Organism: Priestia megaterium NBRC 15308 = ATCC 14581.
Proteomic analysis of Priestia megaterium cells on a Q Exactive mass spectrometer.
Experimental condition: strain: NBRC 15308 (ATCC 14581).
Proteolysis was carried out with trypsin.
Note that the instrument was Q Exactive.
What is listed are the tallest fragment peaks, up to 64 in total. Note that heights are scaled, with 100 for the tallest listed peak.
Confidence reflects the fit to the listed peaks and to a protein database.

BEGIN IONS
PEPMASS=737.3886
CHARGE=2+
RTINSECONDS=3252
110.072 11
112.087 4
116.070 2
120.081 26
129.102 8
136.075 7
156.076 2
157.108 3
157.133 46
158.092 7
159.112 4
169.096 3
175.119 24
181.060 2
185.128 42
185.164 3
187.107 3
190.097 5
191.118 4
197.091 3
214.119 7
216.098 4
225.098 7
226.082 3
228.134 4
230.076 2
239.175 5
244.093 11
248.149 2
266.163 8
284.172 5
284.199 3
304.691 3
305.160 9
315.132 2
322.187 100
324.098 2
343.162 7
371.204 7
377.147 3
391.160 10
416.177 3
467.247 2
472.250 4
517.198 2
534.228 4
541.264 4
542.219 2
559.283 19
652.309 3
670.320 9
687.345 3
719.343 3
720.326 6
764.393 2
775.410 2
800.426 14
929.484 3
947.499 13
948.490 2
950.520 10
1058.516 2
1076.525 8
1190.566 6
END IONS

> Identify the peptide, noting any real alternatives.
ALVNEFLQSTSHK
Estimated confidence: almost certain

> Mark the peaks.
{"H immonium": 110.072, "F immonium": 120.081, "y1-18": 129.102, "a2": 157.133, "b2": 185.128, "VN internal": 214.119, "QS internal": 216.098, "SH internal": 225.098, "NE-18 internal": 226.082, "NE internal": 244.093, "y2-18": 266.163, "y2": 284.172, "b3": 284.199, "VNE internal": 343.162, "y3": 371.204, "NEF internal": 391.160, "y4": 472.250, "y5-18": 541.264, "y5": 559.283, "y6-17": 670.320, "y6": 687.345, "y7": 800.426, "y8-18": 929.484, "y8": 947.499, "y9-18": 1058.516, "y9": 1076.525, "y10": 1190.566}

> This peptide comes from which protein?
NADH dehydrogenase-like protein yjlD (yjlD, A0A0B6APD9), residues 276 to 288.

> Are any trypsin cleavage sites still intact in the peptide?
No site was missed.

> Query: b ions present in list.
b2 and b3.

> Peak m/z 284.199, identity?
m/z 284.199 is b3: the first 3 residues (ALV), charge 1+.